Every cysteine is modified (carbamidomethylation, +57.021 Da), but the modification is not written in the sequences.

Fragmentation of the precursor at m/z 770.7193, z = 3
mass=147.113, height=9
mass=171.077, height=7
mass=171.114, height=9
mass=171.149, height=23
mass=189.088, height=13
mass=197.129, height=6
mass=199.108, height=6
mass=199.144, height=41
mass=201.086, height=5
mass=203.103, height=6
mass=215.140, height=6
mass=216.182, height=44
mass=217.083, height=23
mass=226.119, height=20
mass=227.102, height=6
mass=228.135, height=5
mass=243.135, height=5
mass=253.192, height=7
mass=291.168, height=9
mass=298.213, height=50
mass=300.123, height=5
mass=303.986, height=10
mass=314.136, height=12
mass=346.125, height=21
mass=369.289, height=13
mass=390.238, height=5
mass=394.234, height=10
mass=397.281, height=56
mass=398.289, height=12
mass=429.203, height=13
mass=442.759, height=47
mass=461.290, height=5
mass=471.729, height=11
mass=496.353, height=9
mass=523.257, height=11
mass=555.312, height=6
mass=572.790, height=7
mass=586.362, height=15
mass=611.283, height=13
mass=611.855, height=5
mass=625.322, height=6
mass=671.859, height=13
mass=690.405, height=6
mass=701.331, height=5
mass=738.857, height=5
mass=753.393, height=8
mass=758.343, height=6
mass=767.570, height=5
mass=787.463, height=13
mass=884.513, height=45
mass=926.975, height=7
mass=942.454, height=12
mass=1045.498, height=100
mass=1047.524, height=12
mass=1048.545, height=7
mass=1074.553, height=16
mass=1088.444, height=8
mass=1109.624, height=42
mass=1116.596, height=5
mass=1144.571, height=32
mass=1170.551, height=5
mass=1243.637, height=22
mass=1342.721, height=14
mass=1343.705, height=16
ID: SEEIEEENQIPQPPPIAHPR 90%
Mods: none | Formula: C100H156N28O35 | Monoisotopic mass: 2309.1288 Da | Precursor error: +3.1 ppm | Backbone bonds with an ion: 7 of 19 | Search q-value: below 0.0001 | From protein: RILP-like protein 1 (RILPL1, Q17QG3) | Species: Bos taurus | Neutral mass: 2309.136 Da
Peak assignments:
m/z 189.09: a2
m/z 217.08: b2
m/z 346.13: b3
m/z 394.23: y7(2+)
m/z 442.76: y8(2+)
m/z 555.31: y10(2+)
m/z 611.86: y11(2+)
m/z 690.41: y6
m/z 787.46: y7
m/z 884.51: y8
m/z 1047.52: y18(2+)
m/z 1088.44: b9
m/z 1109.62: y10

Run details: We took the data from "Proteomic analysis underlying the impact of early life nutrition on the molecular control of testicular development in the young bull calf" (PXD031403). The material is from Bos taurus. The sample: material: testes parenchyma. The proteins were cleaved with trypsin. Tandem mass spectra were obtained on Q Exactive by means of HCD fragmentation.